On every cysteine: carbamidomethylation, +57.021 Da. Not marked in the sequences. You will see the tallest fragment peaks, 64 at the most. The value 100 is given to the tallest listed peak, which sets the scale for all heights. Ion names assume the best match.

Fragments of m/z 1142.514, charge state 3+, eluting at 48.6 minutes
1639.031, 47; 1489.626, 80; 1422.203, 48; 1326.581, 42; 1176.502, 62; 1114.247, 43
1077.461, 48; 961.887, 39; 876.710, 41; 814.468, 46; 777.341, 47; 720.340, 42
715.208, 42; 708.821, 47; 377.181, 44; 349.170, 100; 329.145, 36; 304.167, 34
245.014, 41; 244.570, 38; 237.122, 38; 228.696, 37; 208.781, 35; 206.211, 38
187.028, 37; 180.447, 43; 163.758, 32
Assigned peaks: {"y3": 349.170, "y6": 720.340, "y11": 1326.581, "y12": 1489.626, "b3": 329.145, "b9": 1077.461, "b10": 1176.502, "int(VNY)": 377.181}
First choice: AQENFEDKDVVNYVTAIYDQFTDEEISDK
Conf.: 90%
Modified residues: none
Elemental formula: C150H221N35O57
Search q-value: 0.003
From protein: Amidophosphoribosyltransferase (Fjoh_1130, A5FKV7)
Taxon: Flavobacterium johnsoniae
Observed mass: 3424.520 Da

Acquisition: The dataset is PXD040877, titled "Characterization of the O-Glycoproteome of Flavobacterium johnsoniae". Species of origin: Flavobacterium johnsoniae UW101. Conditions of this sample: strain: UW101; material: soluble fraction; extract: SDS-PAGE gel bands, trypsin digest. The enzyme used for digestion was trypsin. The instrument in this experiment was Orbitrap Fusion Lumos.